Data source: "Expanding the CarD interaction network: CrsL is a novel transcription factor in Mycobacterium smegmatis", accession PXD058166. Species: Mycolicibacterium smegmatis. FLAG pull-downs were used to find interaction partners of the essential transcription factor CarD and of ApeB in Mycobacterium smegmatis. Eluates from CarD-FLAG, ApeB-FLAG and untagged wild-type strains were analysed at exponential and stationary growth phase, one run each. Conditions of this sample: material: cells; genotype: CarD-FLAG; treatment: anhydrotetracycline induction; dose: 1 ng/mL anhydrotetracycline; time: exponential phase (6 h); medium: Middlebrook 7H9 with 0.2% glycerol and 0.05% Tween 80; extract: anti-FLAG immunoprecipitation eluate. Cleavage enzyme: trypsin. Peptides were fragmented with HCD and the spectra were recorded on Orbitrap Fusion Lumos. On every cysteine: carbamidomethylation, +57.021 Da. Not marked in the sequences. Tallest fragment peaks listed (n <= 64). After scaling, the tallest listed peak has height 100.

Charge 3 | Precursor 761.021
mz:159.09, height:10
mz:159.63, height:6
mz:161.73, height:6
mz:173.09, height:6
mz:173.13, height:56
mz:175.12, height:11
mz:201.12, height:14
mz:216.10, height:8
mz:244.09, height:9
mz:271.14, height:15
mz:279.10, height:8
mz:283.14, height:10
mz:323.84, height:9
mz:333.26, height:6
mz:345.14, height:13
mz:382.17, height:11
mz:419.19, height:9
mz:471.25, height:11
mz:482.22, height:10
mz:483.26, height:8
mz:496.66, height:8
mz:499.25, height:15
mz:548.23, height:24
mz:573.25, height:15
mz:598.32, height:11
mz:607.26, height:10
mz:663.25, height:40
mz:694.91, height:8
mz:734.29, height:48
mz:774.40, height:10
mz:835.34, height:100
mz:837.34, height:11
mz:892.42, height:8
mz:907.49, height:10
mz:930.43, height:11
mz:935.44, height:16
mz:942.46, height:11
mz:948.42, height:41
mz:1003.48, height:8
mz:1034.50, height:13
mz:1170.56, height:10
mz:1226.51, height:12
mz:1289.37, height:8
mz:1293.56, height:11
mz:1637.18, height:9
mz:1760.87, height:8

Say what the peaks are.
ion	m/z
y1	175.12
y3	419.19
y4	548.23
y5	663.25
y6	734.29
y7	835.34
y8	948.42
y10	1226.51
b5	499.25
b6	598.32
b9	942.46
b11	1170.56
b4-H2O	382.17
b5-NH3	482.22
a2	201.12
a5	471.25
internal TA	173.09
internal EN-CO	216.10
internal EN	244.09
internal NGV	271.14
internal DY	279.10
internal TDQ	345.14

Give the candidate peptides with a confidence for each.
VENGVVTDQIDYLTADEEDR
Assignment confidence: high

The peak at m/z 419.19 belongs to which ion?
m/z 419.19 = y3; the last 3 residues (EDR), charge 1+.